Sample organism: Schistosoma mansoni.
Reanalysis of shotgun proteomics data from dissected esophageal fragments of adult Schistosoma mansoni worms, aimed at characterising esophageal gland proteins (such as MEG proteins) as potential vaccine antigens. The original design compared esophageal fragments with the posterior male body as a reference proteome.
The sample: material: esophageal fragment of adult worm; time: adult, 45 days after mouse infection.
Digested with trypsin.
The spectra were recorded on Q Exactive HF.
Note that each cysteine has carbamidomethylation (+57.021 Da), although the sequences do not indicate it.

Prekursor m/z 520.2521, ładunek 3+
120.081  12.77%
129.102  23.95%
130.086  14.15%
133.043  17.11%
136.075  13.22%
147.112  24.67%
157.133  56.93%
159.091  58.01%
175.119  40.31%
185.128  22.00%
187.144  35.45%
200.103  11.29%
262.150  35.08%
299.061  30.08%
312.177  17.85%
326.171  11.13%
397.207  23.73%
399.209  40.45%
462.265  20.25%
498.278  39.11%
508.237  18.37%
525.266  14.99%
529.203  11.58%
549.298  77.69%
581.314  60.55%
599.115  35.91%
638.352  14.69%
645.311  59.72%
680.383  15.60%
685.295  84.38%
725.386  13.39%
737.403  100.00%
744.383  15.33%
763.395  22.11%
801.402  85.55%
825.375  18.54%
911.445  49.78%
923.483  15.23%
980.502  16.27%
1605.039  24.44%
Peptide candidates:
1) LAQDSGWGVM[+15.9949]VSHR, 99%
PTMs: oxidation on M10 | Formula: C66H103N21O21S | Theoretical neutral mass: 1557.7358 Da | Mass error: -0.9 ppm | Backbone bonds with an ion: 8 of 13 | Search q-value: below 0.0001 | Order taken from the database: L1-A2, Q3-W7
Peaks accounted for: 737.403 y(7)-CH4SO; 801.402 y(7); 581.314 y(5)-CH4SO; 645.311 y(5); 159.091 imm(W); 157.133 a(2); 399.209 y(3); 175.119 y(1); 498.278 y(4); 185.128 b(2); 312.177 y(2); 980.502 y(9)-CH4SO; 680.383 y(6)-CH4SO; 744.383 y(6); 923.483 y(8)-CH4SO
Probably co-isolated: KPSPIDSADVSSLSR, 3+, precursor 520.27. Ions: 262.150 y(2); 462.265 y(4); 549.298 y(5); 638.352 b(6); 725.386 b(7); 763.395 y(7); 911.445 b(9)